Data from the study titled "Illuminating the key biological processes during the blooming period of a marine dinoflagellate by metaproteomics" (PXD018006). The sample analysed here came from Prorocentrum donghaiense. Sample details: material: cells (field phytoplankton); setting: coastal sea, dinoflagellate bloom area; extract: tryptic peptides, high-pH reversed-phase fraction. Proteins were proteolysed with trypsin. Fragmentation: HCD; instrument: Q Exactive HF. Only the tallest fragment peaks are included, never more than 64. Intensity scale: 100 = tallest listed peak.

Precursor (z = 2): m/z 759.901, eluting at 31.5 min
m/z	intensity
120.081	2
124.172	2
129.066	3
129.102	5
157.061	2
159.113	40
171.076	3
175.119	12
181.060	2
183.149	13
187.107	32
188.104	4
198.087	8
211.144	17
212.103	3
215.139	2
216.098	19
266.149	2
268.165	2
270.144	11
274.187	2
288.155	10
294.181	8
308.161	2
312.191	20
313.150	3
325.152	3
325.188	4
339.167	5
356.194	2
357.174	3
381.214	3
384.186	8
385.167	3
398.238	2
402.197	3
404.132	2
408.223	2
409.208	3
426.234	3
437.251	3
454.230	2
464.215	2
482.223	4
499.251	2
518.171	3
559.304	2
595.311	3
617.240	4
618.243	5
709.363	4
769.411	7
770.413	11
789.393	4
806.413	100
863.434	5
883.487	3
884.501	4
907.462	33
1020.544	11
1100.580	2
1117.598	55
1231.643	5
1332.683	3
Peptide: unknown
Measured neutral mass: 1517.787 Da